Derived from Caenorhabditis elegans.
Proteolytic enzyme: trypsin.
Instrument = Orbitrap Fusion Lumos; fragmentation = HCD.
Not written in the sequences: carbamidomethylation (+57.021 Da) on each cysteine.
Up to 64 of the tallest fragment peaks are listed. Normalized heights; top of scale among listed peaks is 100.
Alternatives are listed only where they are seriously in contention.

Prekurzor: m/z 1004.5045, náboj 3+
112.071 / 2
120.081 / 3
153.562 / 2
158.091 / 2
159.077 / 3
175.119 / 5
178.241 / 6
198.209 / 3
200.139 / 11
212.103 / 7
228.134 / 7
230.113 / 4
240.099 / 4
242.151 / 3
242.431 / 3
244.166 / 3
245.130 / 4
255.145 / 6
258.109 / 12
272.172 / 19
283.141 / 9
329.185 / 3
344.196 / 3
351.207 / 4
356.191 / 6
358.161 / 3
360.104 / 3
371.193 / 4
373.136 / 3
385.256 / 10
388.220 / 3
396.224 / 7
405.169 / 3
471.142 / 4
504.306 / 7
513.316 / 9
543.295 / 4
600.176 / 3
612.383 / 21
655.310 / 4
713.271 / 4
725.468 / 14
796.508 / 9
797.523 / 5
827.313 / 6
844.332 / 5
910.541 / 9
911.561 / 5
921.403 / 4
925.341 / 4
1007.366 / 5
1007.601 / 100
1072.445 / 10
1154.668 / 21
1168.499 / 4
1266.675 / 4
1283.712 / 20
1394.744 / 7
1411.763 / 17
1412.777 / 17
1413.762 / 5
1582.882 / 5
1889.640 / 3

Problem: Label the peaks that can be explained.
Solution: y1 = 175.119, y2 = 272.172, y3 = 385.256, y4 = 513.316, y5 = 612.383, y6 = 725.468, y7 = 796.508, y8 = 910.541, y9 = 1007.601, y9(2+) = 504.306, y10 = 1154.668, y11 = 1283.712, y12 = 1411.763, b2 = 228.134, b3 = 356.191, b7 = 844.332, b9 = 1072.445, y1-NH3 = 158.091, y2-NH3 = 255.145, y11-NH3 = 1266.675, y12-NH3 = 1394.744, b7-NH3 = 827.313, b10-NH3 = 1168.499, a2 = 200.139, internal SA = 159.077, internal PN = 212.103, internal QE-CO = 230.113, internal QE-H2O = 240.099, internal LQ = 242.151, internal FP = 245.130, internal QE = 258.109, internal PNA = 283.141, internal ASGI = 329.185, internal DEL = 358.161, internal EDD = 360.104, internal LQE = 371.193, internal QED = 373.136, internal PNAI = 396.224, F immonium = 120.081, y12+i = 1412.777

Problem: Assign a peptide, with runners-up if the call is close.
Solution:
* NLQEDDELDLSASGIQEFPNAIVQLPR	99%

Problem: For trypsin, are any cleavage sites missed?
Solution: None were missed.

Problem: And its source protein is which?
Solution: Disease resistance R13L4/SHOC-2-like LRR domain-containing protein (CELE_F56A8.3, Q95ZS5), residues 13 to 39.